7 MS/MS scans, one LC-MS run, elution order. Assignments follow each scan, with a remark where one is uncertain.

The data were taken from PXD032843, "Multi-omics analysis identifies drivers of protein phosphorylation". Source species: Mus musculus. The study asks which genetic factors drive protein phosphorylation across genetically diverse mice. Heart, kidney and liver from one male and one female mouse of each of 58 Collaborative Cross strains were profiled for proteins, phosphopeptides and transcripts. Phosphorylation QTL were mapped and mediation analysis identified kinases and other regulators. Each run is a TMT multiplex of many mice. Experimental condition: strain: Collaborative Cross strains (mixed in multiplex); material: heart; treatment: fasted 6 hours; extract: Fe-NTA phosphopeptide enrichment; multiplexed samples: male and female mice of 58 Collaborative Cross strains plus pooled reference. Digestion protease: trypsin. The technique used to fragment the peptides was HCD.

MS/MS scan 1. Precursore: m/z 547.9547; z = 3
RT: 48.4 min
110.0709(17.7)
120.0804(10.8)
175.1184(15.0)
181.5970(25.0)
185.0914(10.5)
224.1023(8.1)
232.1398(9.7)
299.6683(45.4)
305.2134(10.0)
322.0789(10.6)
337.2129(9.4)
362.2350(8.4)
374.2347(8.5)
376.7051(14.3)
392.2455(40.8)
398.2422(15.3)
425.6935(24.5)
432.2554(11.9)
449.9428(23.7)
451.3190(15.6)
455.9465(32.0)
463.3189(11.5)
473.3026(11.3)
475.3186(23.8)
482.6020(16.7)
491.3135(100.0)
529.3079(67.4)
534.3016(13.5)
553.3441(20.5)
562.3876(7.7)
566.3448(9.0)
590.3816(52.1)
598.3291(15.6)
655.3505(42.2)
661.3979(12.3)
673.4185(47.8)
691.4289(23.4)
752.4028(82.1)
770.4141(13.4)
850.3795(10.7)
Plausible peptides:
- [TMTpro]-SVVTTPGS[Phospho]PSLGR [99%]
Marked peaks:
110.0709(17.7) "n/a"
120.0804(10.8) "n/a"
175.1184(15.0) "y1"
181.5970(25.0) "n/a"
185.0914(10.5) "int. PS"
224.1023(8.1) "n/a"
232.1398(9.7) "y2"
299.6683(45.4) "y6-H3PO4++"
305.2134(10.0) "tag ion"
322.0789(10.6) "int. PGS[Phospho]"
337.2129(9.4) "n/a"
362.2350(8.4) "n/a"
374.2347(8.5) "n/a"
376.7051(14.3) "y8-H3PO4++"
392.2455(40.8) "b1"
398.2422(15.3) "n/a"
425.6935(24.5) "y8++"
432.2554(11.9) "y4"
449.9428(23.7) "n/a"
451.3190(15.6) "n/a"
455.9465(32.0) "n/a"
463.3189(11.5) "a2"
473.3026(11.3) "b2-H2O"
475.3186(23.8) "n/a"
482.6020(16.7) "n/a"
491.3135(100.0) "b2"
529.3079(67.4) "y5"
534.3016(13.5) "n/a"
553.3441(20.5) "n/a"
562.3876(7.7) "a3"
566.3448(9.0) "n/a"
590.3816(52.1) "b3"
598.3291(15.6) "y6-H3PO4"
655.3505(42.2) "y7-H3PO4"
661.3979(12.3) "n/a"
673.4185(47.8) "b4-H2O"
691.4289(23.4) "b4"
752.4028(82.1) "y8-H3PO4"
770.4141(13.4) "n/a"
850.3795(10.7) "y8"

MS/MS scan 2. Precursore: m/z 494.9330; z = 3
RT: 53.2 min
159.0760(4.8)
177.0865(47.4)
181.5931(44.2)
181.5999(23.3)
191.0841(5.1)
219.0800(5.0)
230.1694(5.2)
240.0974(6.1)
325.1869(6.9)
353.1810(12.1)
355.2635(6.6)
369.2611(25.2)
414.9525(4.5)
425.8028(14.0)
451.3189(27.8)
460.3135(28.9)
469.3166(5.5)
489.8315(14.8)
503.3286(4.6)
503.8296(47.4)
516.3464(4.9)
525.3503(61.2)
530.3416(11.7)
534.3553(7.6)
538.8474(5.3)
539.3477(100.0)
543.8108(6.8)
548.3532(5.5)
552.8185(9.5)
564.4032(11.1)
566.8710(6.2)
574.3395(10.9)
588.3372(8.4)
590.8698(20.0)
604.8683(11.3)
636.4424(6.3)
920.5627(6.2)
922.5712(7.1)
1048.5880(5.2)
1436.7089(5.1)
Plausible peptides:
- [TMTpro]-K[TMTpro]LS[Phospho]SAMSA [75%]
- [TMTpro]-K[TMTpro]LSS[Phospho]AMSA [20%]
Marked peaks under the best match:
159.0760(4.8) "y2-H2O"
177.0865(47.4) "y2"
181.5931(44.2) "n/a"
181.5999(23.3) "n/a"
191.0841(5.1) "int. MS-CO"
219.0800(5.0) "int. MS"
230.1694(5.2) "n/a"
240.0974(6.1) "n/a"
325.1869(6.9) "n/a"
353.1810(12.1) "n/a"
355.2635(6.6) "n/a"
369.2611(25.2) "b1++"
414.9525(4.5) "n/a"
425.8028(14.0) "b2++"
451.3189(27.8) "n/a"
460.3135(28.9) "b3-H3PO4++"
469.3166(5.5) "n/a"
489.8315(14.8) "n/a"
503.3286(4.6) "n/a"
503.8296(47.4) "b4-H3PO4++"
516.3464(4.9) "n/a"
525.3503(61.2) "n/a"
530.3416(11.7) "n/a"
534.3553(7.6) "n/a"
538.8474(5.3) "n/a"
539.3477(100.0) "b5-H3PO4++"
543.8108(6.8) "b4-H2O++"
548.3532(5.5) "n/a"
552.8185(9.5) "b4++"
564.4032(11.1) "n/a"
566.8710(6.2) "n/a"
574.3395(10.9) "n/a"
588.3372(8.4) "b5++"
590.8698(20.0) "n/a"
604.8683(11.3) "b6-H3PO4++"
636.4424(6.3) "n/a"
920.5627(6.2) "n/a"
922.5712(7.1) "n/a"
1048.5880(5.2) "n/a"
1436.7089(5.1) "n/a"

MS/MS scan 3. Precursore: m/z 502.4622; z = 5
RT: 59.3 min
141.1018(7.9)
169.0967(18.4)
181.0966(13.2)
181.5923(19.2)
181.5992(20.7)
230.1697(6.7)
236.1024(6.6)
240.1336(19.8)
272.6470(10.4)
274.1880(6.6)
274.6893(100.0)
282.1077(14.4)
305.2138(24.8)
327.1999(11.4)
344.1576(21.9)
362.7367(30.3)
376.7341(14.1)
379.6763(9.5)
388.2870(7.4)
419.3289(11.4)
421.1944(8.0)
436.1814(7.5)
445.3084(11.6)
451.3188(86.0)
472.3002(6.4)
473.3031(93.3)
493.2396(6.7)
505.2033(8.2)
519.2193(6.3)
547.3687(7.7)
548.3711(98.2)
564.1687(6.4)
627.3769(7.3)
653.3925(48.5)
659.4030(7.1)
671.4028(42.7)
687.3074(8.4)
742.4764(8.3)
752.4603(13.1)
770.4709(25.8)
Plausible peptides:
- [TMTpro]-PAPTVPAAPSS[Phospho]PDATSEPK[TMTpro] [50%]
- [TMTpro]-PAPTVPAAPSSPDATS[Phospho]EPK[TMTpro] [15%]
- [TMTpro]-PAPTVPAAPS[Phospho]SPDATSEPK[TMTpro] [15%]
- [TMTpro]-PAPTVPAAPSSPDAT[Phospho]SEPK[TMTpro] [10%]
Marked peaks under the best match:
141.1018(7.9) "int. AP-CO"
169.0967(18.4) "int. AP"
181.0966(13.2) "n/a"
181.5923(19.2) "n/a"
181.5992(20.7) "n/a"
230.1697(6.7) "n/a"
236.1024(6.6) "n/a"
240.1336(19.8) "int. PAA"
272.6470(10.4) "n/a"
274.1880(6.6) "n/a"
274.6893(100.0) "y2++"
282.1077(14.4) "n/a"
305.2138(24.8) "tag ion"
327.1999(11.4) "n/a"
344.1576(21.9) "n/a"
362.7367(30.3) "n/a"
376.7341(14.1) "n/a"
379.6763(9.5) "n/a"
388.2870(7.4) "n/a"
419.3289(11.4) "n/a"
421.1944(8.0) "n/a"
436.1814(7.5) "n/a"
445.3084(11.6) "a2"
451.3188(86.0) "y1"
472.3002(6.4) "n/a"
473.3031(93.3) "b2"
493.2396(6.7) "n/a"
505.2033(8.2) "n/a"
519.2193(6.3) "n/a"
547.3687(7.7) "n/a"
548.3711(98.2) "y2"
564.1687(6.4) "int. PSS[Phospho]PD"
627.3769(7.3) "n/a"
653.3925(48.5) "b4-H2O"
659.4030(7.1) "y3-H2O"
671.4028(42.7) "b4"
687.3074(8.4) "n/a"
742.4764(8.3) "a5"
752.4603(13.1) "b5-H2O"
770.4709(25.8) "b5"

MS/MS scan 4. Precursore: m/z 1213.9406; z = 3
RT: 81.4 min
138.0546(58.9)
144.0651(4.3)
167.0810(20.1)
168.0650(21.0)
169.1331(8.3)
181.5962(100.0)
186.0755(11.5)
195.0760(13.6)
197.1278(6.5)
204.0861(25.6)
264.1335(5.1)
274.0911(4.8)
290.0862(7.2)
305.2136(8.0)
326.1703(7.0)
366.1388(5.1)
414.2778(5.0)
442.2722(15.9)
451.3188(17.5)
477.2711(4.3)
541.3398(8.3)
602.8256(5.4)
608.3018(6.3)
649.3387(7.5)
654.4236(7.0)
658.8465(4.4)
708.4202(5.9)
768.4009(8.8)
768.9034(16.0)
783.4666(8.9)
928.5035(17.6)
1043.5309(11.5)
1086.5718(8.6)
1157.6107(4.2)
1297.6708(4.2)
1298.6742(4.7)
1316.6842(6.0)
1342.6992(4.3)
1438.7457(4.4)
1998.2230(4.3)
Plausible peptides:
- [TMTpro]-HVLETSDT[Phospho]QPVEISPSPPGQLN[Deamidated]GYQEK[TMTpro] [90%]
Marked peaks:
138.0546(58.9) "n/a"
144.0651(4.3) "n/a"
167.0810(20.1) "n/a"
168.0650(21.0) "n/a"
169.1331(8.3) "n/a"
181.5962(100.0) "n/a"
186.0755(11.5) "n/a"
195.0760(13.6) "n/a"
197.1278(6.5) "n/a"
204.0861(25.6) "n/a"
264.1335(5.1) "n/a"
274.0911(4.8) "n/a"
290.0862(7.2) "n/a"
305.2136(8.0) "tag ion"
326.1703(7.0) "int. PVE"
366.1388(5.1) "n/a"
414.2778(5.0) "a1"
442.2722(15.9) "b1"
451.3188(17.5) "y1"
477.2711(4.3) "b6-H2O++"
541.3398(8.3) "b2"
602.8256(5.4) "n/a"
608.3018(6.3) "int. PPGQLN[Deamidated]"
649.3387(7.5) "b9-H3PO4++"
654.4236(7.0) "b3"
658.8465(4.4) "n/a"
708.4202(5.9) "y3"
768.4009(8.8) "y11++"
768.9034(16.0) "y11++ M+1"
783.4666(8.9) "b4"
928.5035(17.6) "y5"
1043.5309(11.5) "y6"
1086.5718(8.6) "b7"
1157.6107(4.2) "n/a"
1297.6708(4.2) "b9-H3PO4"
1298.6742(4.7) "b9-H3PO4 M+1"
1316.6842(6.0) "n/a"
1342.6992(4.3) "n/a"
1438.7457(4.4) "y10"
1998.2230(4.3) "n/a"

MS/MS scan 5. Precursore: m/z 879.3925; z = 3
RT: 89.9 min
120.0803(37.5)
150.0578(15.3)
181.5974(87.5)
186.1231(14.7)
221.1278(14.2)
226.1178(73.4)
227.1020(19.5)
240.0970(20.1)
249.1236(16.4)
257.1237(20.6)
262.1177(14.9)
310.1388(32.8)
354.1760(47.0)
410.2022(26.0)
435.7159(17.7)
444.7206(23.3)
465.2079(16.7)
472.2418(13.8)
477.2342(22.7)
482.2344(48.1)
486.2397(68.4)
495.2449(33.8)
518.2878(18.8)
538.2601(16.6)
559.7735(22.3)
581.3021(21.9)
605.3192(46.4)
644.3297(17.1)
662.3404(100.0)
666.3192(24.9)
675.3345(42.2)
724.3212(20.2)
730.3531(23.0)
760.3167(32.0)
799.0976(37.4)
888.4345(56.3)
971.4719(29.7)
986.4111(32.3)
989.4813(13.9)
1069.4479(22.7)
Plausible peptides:
- [TMTpro]-SGS[Phospho]SGPETFNVGSMPSPQQQVM [45%]
- [TMTpro]-SGSS[Phospho]GPETFNVGSMPSPQQQVM [40%]
- another sequence or form [15%]
Marked peaks under the best match:
120.0803(37.5) "imm F"
150.0578(15.3) "y1"
181.5974(87.5) "n/a"
186.1231(14.7) "n/a"
221.1278(14.2) "n/a"
226.1178(73.4) "n/a"
227.1020(19.5) "n/a"
240.0970(20.1) "n/a"
249.1236(16.4) "y2"
257.1237(20.6) "n/a"
262.1177(14.9) "n/a"
310.1388(32.8) "n/a"
354.1760(47.0) "int. PQQ"
410.2022(26.0) "int. PSPQ"
435.7159(17.7) "n/a"
444.7206(23.3) "n/a"
465.2079(16.7) "n/a"
472.2418(13.8) "n/a"
477.2342(22.7) "n/a"
482.2344(48.1) "int. PQQQ"
486.2397(68.4) "n/a"
495.2449(33.8) "n/a"
518.2878(18.8) "b3-H3PO4"
538.2601(16.6) "int. PSPQQ"
559.7735(22.3) "n/a"
581.3021(21.9) "int. PQQQV"
605.3192(46.4) "b4-H3PO4"
644.3297(17.1) "n/a"
662.3404(100.0) "b5-H3PO4"
666.3192(24.9) "int. PSPQQQ"
675.3345(42.2) "n/a"
724.3212(20.2) "n/a"
730.3531(23.0) "y6"
760.3167(32.0) "b5"
799.0976(37.4) "n/a"
888.4345(56.3) "b7-H3PO4"
971.4719(29.7) "n/a"
986.4111(32.3) "b7"
989.4813(13.9) "b8-H3PO4"
1069.4479(22.7) "b8-H2O"

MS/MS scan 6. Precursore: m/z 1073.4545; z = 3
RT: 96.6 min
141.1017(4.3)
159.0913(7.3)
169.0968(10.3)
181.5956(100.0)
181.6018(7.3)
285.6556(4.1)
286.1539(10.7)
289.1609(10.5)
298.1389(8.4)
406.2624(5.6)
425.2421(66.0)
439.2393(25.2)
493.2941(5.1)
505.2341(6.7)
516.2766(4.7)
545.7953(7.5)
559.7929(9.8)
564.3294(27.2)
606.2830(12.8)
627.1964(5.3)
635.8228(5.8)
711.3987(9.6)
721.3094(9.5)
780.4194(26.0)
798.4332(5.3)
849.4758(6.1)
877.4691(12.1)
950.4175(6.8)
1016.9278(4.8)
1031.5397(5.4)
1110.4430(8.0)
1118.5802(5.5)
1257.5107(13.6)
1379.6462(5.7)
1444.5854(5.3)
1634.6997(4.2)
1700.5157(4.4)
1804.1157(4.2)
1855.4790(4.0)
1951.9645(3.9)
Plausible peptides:
- [TMTpro]-TSAFS[Phospho]PPGSC[Carbamidomethyl]TPAEWFC[Carbamidomethyl]QTDTSENR as its M+1 isotope [98%]
Marked peaks:
141.1017(4.3) "n/a"
159.0913(7.3) "imm W"
169.0968(10.3) "n/a"
181.5956(100.0) "n/a"
181.6018(7.3) "n/a"
285.6556(4.1) "n/a"
286.1539(10.7) "n/a"
289.1609(10.5) "y2"
298.1389(8.4) "int. PAE"
406.2624(5.6) "b1"
425.2421(66.0) "n/a"
439.2393(25.2) "n/a"
493.2941(5.1) "b2"
505.2341(6.7) "y4"
516.2766(4.7) "n/a"
545.7953(7.5) "n/a"
559.7929(9.8) "n/a"
564.3294(27.2) "b3"
606.2830(12.8) "y5"
627.1964(5.3) "n/a"
635.8228(5.8) "n/a"
711.3987(9.6) "b4"
721.3094(9.5) "y6"
780.4194(26.0) "b5-H3PO4"
798.4332(5.3) "n/a"
849.4758(6.1) "n/a"
877.4691(12.1) "b6-H3PO4"
950.4175(6.8) "y8"
1016.9278(4.8) "n/a"
1031.5397(5.4) "b8-H3PO4"
1110.4430(8.0) "y9"
1118.5802(5.5) "b9-H3PO4"
1257.5107(13.6) "y10"
1379.6462(5.7) "b11-H3PO4"
1444.5854(5.3) "n/a"
1634.6997(4.2) "n/a"
1700.5157(4.4) "n/a"
1804.1157(4.2) "n/a"
1855.4790(4.0) "n/a"
1951.9645(3.9) "n/a"

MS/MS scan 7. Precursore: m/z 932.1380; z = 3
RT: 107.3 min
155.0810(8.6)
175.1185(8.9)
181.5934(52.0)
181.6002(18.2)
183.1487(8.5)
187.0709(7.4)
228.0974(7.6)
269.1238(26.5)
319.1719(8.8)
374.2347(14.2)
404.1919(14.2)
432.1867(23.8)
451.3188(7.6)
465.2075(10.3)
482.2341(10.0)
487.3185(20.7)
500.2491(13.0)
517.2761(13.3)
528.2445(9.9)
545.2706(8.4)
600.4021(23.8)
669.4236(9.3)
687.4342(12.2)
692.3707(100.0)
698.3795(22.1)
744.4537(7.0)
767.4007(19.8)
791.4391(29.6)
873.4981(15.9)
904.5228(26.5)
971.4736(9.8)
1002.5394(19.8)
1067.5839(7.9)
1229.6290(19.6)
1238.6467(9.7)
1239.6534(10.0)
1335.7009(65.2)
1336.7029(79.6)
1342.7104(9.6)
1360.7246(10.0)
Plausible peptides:
- [TMTpro]-S[Phospho]LLSGEETGSLPGNYLVPIYSGR as its M+1 isotope [99%]
Marked peaks:
155.0810(8.6) "int. PG"
175.1185(8.9) "y1"
181.5934(52.0) "n/a"
181.6002(18.2) "n/a"
183.1487(8.5) "n/a"
187.0709(7.4) "int. GE"
228.0974(7.6) "n/a"
269.1238(26.5) "int. PGN"
319.1719(8.8) "y3"
374.2347(14.2) "n/a"
404.1919(14.2) "n/a"
432.1867(23.8) "int. PGNY"
451.3188(7.6) "n/a"
465.2075(10.3) "y4-NH3"
482.2341(10.0) "y4"
487.3185(20.7) "b2-H3PO4"
500.2491(13.0) "n/a"
517.2761(13.3) "n/a"
528.2445(9.9) "n/a"
545.2706(8.4) "int. PGNYL"
600.4021(23.8) "b3-H3PO4"
669.4236(9.3) "n/a"
687.4342(12.2) "b4-H3PO4"
692.3707(100.0) "y6"
698.3795(22.1) "b3"
744.4537(7.0) "b5-H3PO4"
767.4007(19.8) "b4-H2O"
791.4391(29.6) "y7"
873.4981(15.9) "b6-H3PO4"
904.5228(26.5) "y8"
971.4736(9.8) "b6"
1002.5394(19.8) "b7-H3PO4"
1067.5839(7.9) "y9"
1229.6290(19.6) "n/a"
1238.6467(9.7) "y11"
1239.6534(10.0) "y11 M+1"
1335.7009(65.2) "y12"
1336.7029(79.6) "y12 M+1"
1342.7104(9.6) "n/a"
1360.7246(10.0) "b11-H3PO4"